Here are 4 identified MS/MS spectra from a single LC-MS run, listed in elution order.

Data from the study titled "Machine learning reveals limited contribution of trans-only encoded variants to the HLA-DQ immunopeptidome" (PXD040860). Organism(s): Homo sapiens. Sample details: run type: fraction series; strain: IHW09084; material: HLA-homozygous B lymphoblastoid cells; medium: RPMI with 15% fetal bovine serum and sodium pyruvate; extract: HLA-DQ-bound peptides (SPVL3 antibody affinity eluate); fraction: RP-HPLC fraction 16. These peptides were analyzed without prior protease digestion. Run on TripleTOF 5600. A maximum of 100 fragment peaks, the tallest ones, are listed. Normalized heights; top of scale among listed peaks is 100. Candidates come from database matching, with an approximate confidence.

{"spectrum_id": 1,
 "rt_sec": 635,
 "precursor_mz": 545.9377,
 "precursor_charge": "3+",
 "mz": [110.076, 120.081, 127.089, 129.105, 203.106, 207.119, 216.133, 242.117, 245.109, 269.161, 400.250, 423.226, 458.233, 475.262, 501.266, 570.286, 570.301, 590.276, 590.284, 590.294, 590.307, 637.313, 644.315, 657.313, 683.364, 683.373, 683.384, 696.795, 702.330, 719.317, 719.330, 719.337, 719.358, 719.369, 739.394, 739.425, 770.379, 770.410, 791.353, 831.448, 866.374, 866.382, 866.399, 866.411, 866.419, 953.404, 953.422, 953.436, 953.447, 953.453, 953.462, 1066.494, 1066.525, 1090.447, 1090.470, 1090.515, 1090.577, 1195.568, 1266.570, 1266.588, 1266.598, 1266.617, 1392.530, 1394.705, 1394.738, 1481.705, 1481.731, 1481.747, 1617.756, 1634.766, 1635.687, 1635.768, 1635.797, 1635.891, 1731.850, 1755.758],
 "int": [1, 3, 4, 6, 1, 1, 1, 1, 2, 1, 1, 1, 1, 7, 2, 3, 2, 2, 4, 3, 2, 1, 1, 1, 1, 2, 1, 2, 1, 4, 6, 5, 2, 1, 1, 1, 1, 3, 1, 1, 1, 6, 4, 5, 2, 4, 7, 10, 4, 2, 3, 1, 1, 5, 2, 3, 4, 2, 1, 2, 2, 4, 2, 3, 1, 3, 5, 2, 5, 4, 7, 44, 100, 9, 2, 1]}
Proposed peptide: GPSKAEISFEDRKDG
How sure: 0.99
PTMs: none
Formula: C69H110N20O26
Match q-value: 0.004
Taxon: Homo sapiens
Observed mass: 1634.791 Da
Assignments: {"1635.797": "prec", "953.436": "y8", "475.262": "y4", "719.330": "y6", "1481.731": "y13", "866.399": "y7", "127.089": "a2", "590.294": "y5", "1394.705": "y12", "120.081": "immonium F", "770.410": "b8", "570.286": "b6", "683.373": "b7", "1266.598": "y11", "1195.568": "y10", "458.233": "y4-NH3", "242.117": "b3", "1066.525": "y9"}

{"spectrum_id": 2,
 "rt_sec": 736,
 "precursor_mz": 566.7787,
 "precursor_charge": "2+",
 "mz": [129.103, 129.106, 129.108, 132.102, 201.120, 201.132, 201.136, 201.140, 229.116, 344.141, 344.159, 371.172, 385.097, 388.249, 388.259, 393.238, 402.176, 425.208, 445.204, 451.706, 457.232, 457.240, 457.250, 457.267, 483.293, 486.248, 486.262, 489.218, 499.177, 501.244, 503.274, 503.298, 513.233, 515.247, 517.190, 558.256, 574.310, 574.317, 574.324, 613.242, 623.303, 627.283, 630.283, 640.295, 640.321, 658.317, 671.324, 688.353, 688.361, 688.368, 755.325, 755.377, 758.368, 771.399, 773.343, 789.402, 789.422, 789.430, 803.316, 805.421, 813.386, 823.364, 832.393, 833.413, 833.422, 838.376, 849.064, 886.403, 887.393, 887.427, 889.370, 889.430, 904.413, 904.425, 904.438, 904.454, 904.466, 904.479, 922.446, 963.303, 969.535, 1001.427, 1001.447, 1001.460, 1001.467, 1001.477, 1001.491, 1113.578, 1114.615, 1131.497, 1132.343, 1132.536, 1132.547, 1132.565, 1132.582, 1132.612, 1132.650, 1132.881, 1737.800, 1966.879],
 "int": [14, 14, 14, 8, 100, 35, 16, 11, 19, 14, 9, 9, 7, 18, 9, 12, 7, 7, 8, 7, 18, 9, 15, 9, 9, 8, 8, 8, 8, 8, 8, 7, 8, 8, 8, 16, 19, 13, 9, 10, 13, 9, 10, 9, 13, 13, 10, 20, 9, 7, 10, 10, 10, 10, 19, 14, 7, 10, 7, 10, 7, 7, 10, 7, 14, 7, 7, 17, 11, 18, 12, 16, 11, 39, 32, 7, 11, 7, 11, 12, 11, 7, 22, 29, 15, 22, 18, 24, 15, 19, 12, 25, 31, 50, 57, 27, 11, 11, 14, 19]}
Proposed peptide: DLDTNADKQL
How sure: 0.99
PTMs: none
Formula: C46H77N13O20
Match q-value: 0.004
Taxon: Homo sapiens
Observed mass: 1131.543 Da
Assignments: {"201.120": "a2", "904.438": "y8", "1132.547": "prec", "1001.447": "b9", "229.116": "b2", "887.427": "y8-NH3", "558.256": "prec-NH3++", "344.141": "b3", "789.402": "y7", "574.317": "y5", "771.399": "y7-H2O", "671.324": "y6-NH3", "630.283": "b6", "613.242": "b6-NH3", "688.361": "y6", "388.259": "y3", "503.274": "y4", "132.102": "y1", "486.262": "y4-NH3"}

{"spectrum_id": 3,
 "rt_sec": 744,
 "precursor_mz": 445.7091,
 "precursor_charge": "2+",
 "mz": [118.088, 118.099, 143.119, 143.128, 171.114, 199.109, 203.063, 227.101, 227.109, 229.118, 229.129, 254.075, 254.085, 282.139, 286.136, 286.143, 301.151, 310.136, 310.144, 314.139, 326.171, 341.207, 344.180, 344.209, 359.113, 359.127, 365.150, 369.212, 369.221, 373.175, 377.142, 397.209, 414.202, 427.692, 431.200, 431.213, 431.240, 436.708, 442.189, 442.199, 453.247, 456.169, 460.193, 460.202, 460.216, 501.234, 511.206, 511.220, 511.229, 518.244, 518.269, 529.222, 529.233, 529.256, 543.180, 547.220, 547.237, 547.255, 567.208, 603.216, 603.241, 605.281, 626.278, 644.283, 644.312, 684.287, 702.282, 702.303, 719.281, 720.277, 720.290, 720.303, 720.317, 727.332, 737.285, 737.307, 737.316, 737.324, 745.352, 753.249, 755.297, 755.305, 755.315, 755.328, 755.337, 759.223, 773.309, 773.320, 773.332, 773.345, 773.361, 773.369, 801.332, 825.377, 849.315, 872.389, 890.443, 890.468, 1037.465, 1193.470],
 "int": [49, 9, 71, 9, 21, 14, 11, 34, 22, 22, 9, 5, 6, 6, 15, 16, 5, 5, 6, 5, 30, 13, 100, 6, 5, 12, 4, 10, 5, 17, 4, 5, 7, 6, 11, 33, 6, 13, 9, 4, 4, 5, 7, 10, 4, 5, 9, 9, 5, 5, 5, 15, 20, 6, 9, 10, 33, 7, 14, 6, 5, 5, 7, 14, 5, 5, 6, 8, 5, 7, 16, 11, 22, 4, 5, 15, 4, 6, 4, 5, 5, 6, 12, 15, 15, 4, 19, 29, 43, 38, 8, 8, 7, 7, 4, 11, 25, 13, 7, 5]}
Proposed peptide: GIDSSSPEV
How sure: 0.98
PTMs: none
Formula: C36H59N9O17
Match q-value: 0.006
Taxon: Homo sapiens
Observed mass: 889.404 Da
Assignments: {"344.180": "y3", "143.119": "a2", "118.088": "y1", "773.332": "b8", "227.101": "PE internal", "431.213": "y4", "547.237": "b6", "326.171": "y3-H2O", "229.118": "y2-H2O", "171.114": "b2", "373.175": "b4", "286.143": "b3", "529.222": "b6-H2O", "644.283": "b7", "199.109": "PE-CO internal", "436.708": "prec-H2O++", "755.315": "b8-H2O", "720.303": "y7", "460.202": "b5", "442.189": "b5-H2O", "702.303": "y7-H2O", "626.278": "b7-H2O", "605.281": "y6", "518.244": "y5"}

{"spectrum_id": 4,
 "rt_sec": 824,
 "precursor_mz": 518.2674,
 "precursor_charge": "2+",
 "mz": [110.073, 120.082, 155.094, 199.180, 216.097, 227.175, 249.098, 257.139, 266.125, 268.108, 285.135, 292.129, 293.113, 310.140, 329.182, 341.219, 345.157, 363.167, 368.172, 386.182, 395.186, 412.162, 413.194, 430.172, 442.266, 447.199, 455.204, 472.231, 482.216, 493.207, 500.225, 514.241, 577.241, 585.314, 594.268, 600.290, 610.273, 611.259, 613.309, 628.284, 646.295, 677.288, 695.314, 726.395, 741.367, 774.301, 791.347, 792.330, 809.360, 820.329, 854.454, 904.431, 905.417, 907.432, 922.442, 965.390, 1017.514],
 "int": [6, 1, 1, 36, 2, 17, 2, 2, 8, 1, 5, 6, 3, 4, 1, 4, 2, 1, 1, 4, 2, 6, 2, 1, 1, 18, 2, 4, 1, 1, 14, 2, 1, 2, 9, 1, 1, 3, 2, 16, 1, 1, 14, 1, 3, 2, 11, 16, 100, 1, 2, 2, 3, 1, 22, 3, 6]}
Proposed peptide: IINTFHQY
How sure: 0.99
PTMs: none
Formula: C49H70N12O13
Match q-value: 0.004
Taxon: Homo sapiens
Observed mass: 1034.520 Da
Assignments: {"809.360": "y6", "199.180": "a2", "922.442": "y7", "447.199": "y3", "227.175": "b2", "792.330": "y6-NH3", "695.314": "y5", "500.225": "NTFH internal", "791.347": "y6-H2O", "594.268": "y4", "266.125": "HQ internal", "110.073": "immonium H", "292.129": "y2-H2O", "285.135": "FH internal", "310.140": "y2", "386.182": "TFH internal", "341.219": "b3", "905.417": "y7-NH3", "293.113": "y2-NH3", "413.194": "FHQ internal", "904.431": "y7-H2O", "257.139": "FH-CO internal", "514.241": "TFHQ internal", "216.097": "NT internal", "345.157": "NTF-H2O internal", "854.454": "b7", "363.167": "NTF internal", "368.172": "TFH-H2O internal", "430.172": "y3-NH3", "442.266": "b4", "577.241": "y4-NH3", "726.395": "b6", "120.082": "immonium F", "329.182": "INT internal"}